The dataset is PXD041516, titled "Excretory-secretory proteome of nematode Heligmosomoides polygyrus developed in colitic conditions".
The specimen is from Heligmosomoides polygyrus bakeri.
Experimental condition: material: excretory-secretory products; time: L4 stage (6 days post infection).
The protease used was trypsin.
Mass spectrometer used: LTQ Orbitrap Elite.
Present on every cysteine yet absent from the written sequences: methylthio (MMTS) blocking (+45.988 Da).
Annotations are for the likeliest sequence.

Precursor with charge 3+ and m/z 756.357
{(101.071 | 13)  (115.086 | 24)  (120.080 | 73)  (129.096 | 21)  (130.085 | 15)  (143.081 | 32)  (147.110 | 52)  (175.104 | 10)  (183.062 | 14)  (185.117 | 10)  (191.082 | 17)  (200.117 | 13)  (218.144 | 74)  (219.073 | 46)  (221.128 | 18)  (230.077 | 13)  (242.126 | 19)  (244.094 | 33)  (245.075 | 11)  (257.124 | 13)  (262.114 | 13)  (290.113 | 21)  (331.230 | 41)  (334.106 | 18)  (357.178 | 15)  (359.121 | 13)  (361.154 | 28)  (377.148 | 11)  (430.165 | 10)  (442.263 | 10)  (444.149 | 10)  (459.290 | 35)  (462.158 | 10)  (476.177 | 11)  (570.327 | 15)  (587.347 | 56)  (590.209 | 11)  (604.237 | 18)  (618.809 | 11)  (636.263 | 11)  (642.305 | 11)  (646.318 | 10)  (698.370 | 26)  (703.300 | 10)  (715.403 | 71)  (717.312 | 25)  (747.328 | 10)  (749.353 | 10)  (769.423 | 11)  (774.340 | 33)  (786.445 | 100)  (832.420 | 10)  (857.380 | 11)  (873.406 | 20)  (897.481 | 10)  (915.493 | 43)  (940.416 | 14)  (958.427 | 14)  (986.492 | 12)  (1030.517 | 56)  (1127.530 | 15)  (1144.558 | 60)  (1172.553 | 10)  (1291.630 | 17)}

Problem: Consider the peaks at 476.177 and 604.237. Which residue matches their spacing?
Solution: The step is 128.060; glutamine (Q) has residue mass 128.059 and matches it.

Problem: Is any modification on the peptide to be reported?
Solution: Yes. Present: dioxidation on W3.

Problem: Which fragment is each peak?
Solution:
y1	147.11
y3	331.23
y4	459.29
y5	587.35
y6	715.40
y7	786.45
y8	915.49
y9	1030.52
y10	1144.56
y11	1291.63
y11++	646.32
y15++	832.42
b2	143.08
b3	361.15
b4	476.18
b5	604.24
b6	717.31
b7	774.34
y1-NH3	130.09
y4-NH3	442.26
y5-NH3	570.33
y6-NH3	698.37
y7-NH3	769.42
y8-H2O	897.48
y10-NH3	1127.53
b8-H2O	857.38
b9-H2O	958.43
a2	115.09
int(ND)	230.08
int(DQ)	244.09
int(DE)	245.08
int(QQ)	257.12
int(AW(+31.99))	290.11
int(W(+31.99)D)	334.11
int(DQL)	357.18
int(NDE)	359.12
int(FND)	377.15
int(W(+31.99)DQ)	462.16
Imm-Q	101.07
Imm-F	120.08

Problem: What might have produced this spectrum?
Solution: AAW(+31.99)DQLGTTFNDEAQQQLAK
Match confidence: fairly confident

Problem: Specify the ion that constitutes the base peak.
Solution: m/z 786.445 is labelled y7, which refers to the last 7 residues (AQQQLAK), charge 1+.

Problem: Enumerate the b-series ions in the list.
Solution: b2, b3, b4, b5, b6 and b7.

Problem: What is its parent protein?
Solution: GLOBIN domain-containing protein (HPBE_LOCUS14590, A0A183G0G6), residues 151 to 170; the same sequence is also encoded elsewhere (other genes: 3).